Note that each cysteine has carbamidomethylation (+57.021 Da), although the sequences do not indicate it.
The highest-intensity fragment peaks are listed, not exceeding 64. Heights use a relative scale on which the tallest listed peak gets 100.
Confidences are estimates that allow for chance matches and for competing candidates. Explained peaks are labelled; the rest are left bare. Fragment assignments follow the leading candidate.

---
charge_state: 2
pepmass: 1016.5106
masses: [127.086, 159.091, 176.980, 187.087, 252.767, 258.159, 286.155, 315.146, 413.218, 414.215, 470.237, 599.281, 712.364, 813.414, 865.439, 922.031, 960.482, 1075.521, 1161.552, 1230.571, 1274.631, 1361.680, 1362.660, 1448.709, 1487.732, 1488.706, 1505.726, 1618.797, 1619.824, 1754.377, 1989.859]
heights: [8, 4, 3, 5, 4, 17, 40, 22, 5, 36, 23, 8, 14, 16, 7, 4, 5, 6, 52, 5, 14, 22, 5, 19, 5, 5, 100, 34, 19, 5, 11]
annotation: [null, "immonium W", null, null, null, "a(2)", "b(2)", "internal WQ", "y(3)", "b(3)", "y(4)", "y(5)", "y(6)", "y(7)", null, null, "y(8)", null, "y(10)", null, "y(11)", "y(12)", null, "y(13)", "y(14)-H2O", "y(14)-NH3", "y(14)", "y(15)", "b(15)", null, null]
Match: VWQLGSSISNFTLEGHEK
Chance of being right: 99%
Mods: none
Molecular formula: C91H138N24O29
Theoretical neutral mass: 2031.0062 Da
Mass error: +0.2 ppm
Matched intensity: 88%
Backbone bonds with an ion: 13 of 17
Observed mass: 2031.007 Da
Residues the ladder does not order: V1-W2, S9-N10, H16-K18

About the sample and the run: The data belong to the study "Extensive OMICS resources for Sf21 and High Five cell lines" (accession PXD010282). Species in the dataset: Spodoptera frugiperda and Trichoplusia ni. The sample: strain: High Five; material: cells; extract: tryptic peptides, high pH reversed-phase prefractionated; method: MaxQuant Andromeda peak list, HCD FTMS. Digestion enzyme: trypsin. Fragment peaks have been charge-reduced to 1+ wherever their charge could be determined.